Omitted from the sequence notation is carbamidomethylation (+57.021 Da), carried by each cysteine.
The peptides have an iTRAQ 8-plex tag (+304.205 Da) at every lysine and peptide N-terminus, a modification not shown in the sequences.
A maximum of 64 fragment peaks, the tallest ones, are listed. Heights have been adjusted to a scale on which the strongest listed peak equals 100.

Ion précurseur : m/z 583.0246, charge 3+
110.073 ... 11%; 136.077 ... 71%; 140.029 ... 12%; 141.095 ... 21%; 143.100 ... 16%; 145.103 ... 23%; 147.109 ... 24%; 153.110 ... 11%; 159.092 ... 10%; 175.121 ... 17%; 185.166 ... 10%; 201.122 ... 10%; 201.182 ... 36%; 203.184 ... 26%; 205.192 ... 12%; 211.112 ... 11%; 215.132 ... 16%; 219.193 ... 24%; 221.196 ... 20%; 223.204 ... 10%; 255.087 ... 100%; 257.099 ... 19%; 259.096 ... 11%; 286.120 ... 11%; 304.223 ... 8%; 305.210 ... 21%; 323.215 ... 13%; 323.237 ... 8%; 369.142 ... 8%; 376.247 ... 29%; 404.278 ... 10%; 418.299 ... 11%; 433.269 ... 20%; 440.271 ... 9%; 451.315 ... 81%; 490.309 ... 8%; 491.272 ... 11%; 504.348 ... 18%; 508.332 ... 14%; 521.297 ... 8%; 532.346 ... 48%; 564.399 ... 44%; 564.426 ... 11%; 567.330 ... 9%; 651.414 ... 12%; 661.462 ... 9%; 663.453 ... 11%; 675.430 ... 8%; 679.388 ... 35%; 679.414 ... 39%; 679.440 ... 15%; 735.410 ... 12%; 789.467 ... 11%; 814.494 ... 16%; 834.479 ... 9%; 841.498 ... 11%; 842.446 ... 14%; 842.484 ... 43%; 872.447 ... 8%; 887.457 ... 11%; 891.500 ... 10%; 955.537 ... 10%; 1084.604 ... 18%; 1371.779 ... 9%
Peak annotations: 451.315 y1+ | 564.399 y2+ | 376.247 b1+ | 433.269 b2+ | 532.346 b3+ | 679.414 b4+ | 842.484 b5+ | 955.537 b6+ | 1084.604 b7+ | 504.348 a3+ | 651.414 a4+ | 136.077 Y immonium | 305.210 tag ion
Rank 1: AGVFYLEVLK
Chance of being right: 0.99
Modified residues: only the fixed ones | Formula: C70[13C]14H135N17[15N]2O20 | Intensity explained: 37% | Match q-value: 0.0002 | Residues whose order the peaks leave open: none

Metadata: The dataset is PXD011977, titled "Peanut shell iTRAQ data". The sample was taken from Arachis hypogaea. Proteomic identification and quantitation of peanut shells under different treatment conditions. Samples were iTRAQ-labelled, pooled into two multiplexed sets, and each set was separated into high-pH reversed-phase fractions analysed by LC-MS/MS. For digestion, trypsin was used. Spectra from TripleTOF 5600.